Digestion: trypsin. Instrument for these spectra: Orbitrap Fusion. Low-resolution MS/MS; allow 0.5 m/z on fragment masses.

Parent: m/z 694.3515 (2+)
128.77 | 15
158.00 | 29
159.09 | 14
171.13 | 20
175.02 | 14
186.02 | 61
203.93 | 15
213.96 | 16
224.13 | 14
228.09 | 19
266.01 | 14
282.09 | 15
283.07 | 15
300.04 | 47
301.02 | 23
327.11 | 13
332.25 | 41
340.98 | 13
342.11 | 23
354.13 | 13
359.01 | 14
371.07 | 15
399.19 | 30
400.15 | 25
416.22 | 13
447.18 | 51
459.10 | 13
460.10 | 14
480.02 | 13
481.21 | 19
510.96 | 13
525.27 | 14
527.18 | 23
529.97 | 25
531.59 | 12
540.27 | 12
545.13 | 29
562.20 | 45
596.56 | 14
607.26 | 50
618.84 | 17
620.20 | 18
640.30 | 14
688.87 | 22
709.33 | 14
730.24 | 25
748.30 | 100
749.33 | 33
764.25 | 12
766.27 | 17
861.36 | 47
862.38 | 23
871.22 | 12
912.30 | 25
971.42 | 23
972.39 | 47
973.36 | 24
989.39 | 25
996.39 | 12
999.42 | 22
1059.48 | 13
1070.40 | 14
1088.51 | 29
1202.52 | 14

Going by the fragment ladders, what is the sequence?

Precursor (2+) at m/z 694.3515: neutral mass 1386.688 Da.

For the y series, read from the C-terminus and start from water plus a proton (19.018):
y2 203.93: +184.91 = maybe A + N, or G + K/Q; order not shown
y3 332.25: +128.32 = K/Q
y4 447.18: +114.93 = D
y5 562.20: +115.02 = D
y6 748.30: +186.10 = W
y7 861.36: +113.06 = L/I
y8 989.39: +128.03 = K/Q
y9 1088.51: +99.12 = V
y10 1202.52: +114.01 = N
Subtract the last y ion from the whole peptide (MH+): 185.18 = maybe A + N, or G + K/Q; order not shown

The b-ion series, read from the N-terminus, with a start of 1.007 (one proton):
b2 186.02: +185.01 = maybe A + N, or G + K/Q; order not shown
b3 300.04: +114.02 = N
b4 399.19: +99.15 = V
b5 527.18: +127.99 = K/Q
b6 640.30: +113.12 = L/I

Reading, N- to C-terminus: <185.01>NV(K/Q)LWDD(K/Q)<184.91> (unresolved stretches are given as masses). Leu and Ile weigh the same, so both are written L.

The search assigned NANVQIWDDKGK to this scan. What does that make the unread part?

NA accounts for the 185.01 gap (calc. 185.080).
GK accounts for the 184.91 gap (calc. 185.116).
Peptide mass: 1386.689 Da (calculated).

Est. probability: 99%
Peaks accounted for: 158.00: a2+; 186.02: b2+; 203.93: y2+; 282.09: b3-H2O+; 283.07: b3-NH3+; 300.04: b3+; 332.25: y3+; 371.07: a4+; 399.19: b4+; 447.18: y4+; 527.18: b5+; 562.20: y5+; 640.30: b6+; 730.24: y6-H2O+; 748.30: y6+; 749.33: y6+ isotope; 861.36: y7+; 862.38: y7+ isotope; 971.42: y8-H2O+; 972.39: y8-NH3+; 973.36: y8-NH3+ isotope; 989.39: y8+; 1088.51: y9+; 1202.52: y10+